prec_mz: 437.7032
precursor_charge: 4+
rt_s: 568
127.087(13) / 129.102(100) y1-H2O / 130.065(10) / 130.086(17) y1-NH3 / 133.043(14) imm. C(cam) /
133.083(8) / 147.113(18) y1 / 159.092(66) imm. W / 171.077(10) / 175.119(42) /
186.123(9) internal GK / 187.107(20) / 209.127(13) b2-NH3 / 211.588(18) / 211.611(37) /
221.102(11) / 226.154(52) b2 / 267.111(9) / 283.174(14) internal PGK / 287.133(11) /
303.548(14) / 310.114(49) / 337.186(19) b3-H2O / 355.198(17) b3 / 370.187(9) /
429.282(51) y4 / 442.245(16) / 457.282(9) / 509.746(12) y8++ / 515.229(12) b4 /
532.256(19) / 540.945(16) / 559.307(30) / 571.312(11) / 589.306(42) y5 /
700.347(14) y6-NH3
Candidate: KPEC[Carbamidomethyl]QSDWQC[Carbamidomethyl]PGKK (prob. 99%)
Modifications: carbamidomethylation on C4 and carbamidomethylation on C10
Calculated mass: 1746.7818 Da
Mass error: +1.1 ppm
Share of listed intensity explained: 57%
Backbone bonds with an ion: 7 of 13
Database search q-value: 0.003
Protein match: Antileukoproteinase (SLPI, P03973)
Measured neutral mass: 1746.784 Da
Order not fixed by the main ion series: K1-P2, Q5-S6, D7-Q9, P11-K13

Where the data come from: Sample: Homo sapiens. Sample conditions: material: aortic valve leaflet; extract: 4 M guanidine hydrochloride extract (core matrisome), deglycosylated. The sample was digested using trypsin. Spectra from Q Exactive HF, fragmentation method HCD.